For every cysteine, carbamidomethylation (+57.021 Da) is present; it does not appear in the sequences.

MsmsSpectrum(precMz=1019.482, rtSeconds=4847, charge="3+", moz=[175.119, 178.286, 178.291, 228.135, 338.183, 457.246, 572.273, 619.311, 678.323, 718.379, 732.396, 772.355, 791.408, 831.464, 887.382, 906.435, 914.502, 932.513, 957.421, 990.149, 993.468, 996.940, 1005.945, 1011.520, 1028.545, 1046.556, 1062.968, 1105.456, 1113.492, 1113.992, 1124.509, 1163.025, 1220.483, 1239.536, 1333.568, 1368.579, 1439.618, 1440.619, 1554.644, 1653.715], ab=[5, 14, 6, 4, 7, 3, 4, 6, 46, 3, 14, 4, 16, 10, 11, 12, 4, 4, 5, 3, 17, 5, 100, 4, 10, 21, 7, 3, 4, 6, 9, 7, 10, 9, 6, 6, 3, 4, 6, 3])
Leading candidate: VQYDLIVTNPPYVDAEDMSDLPNEYR [almost certain]
Modified residues: none | Molecular formula: C135H202N32O47S | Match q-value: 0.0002 | Protein match: Ribosomal protein uL3 glutamine methyltransferase (prmB, P39199) | Taxon: Escherichia coli
Annotation:
mz,ion
175.12,y1
338.18,y2
678.32,y5
791.41,y6
906.44,y7
993.47,y8
1124.51,y9
1239.54,y10
1368.58,y11
1439.62,y12
1554.64,y13
1653.72,y14
957.42,y16²⁺
1005.95,y17²⁺
1062.97,y18²⁺
1113.49,y19²⁺
1163.03,y20²⁺
228.14,b2
619.31,b5
732.40,b6
831.46,b7
932.51,b8
1046.56,b9
996.94,y17-H2O²⁺
914.50,b8-H2O
1028.55,b9-H2O
457.25,PPYV internal
572.27,PPYVD internal
1113.99,y19²⁺+i
1440.62,y12+i

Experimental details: The origin of the sample is Escherichia coli. Recorded for this sample: fraction: peptide SEC fraction 7. Protein cleavage by trypsin. Instrument: Orbitrap Fusion Lumos; fragmentation: HCD.